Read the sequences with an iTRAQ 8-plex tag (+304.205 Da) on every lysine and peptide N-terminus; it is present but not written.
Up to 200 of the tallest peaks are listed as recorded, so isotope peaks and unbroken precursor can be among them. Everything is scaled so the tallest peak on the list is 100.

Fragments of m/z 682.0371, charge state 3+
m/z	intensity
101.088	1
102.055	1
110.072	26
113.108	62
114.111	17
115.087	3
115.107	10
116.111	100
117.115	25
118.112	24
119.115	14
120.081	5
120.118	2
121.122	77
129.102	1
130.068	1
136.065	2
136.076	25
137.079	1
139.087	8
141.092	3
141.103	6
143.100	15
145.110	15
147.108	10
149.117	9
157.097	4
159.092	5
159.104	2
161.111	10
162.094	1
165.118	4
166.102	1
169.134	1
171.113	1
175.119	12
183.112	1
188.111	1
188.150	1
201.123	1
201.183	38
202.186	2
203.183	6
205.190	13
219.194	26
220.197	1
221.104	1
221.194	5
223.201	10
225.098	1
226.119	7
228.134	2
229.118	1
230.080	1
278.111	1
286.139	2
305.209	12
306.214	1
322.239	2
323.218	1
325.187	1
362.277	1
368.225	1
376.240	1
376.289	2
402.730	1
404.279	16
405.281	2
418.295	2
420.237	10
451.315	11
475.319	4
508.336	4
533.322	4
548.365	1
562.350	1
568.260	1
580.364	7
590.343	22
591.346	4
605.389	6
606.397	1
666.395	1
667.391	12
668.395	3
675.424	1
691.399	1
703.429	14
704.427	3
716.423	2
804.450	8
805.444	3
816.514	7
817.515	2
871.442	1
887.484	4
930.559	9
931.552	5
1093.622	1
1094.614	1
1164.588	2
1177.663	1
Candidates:
* VADLLNYM(ox)HSKE, 99%
Modified residues: oxidation on M8
Formula: C76[13C]14H146N22[15N]2O27S
Theoretical neutral mass: 2043.0920 Da
Precursor mass error: -1.3 ppm
Backbone bonds with an ion: 10 of 11
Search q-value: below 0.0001
Precursor neutral mass: 2043.089 Da
Order taken from the database: K11-E12
Assignments:
- immonium E, 102.06
- immonium H, 110.07
- reporter, 113.11
- reporter, 114.11
- reporter, 115.11
- reporter, 116.11
- reporter, 117.12
- reporter, 118.11
- reporter, 119.12
- reporter, 120.12
- reporter, 121.12
- immonium Y, 136.08
- immonium Y iso1, 137.08
- a1, 376.29
- y4^2+, 402.73
- b1, 404.28
- b1 iso1, 405.28
- b2, 475.32
- a3, 562.35
- y2, 580.36
- b3, 590.34
- b3 iso1, 591.35
- y3, 667.39
- y3 iso1, 668.40
- b4, 703.43
- b4 iso1, 704.43
- y4, 804.45
- b5, 816.51
- b5 iso1, 817.52
- y5-CH4SO, 887.48
- b6, 930.56
- b7, 1093.62
- y7-CH4SO, 1164.59

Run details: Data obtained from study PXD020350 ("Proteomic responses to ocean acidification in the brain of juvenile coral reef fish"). The material is from Acanthochromis polyacanthus. Enzyme used for proteolysis: trypsin. The mass spectrometer used for acquisition was Q Exactive HF.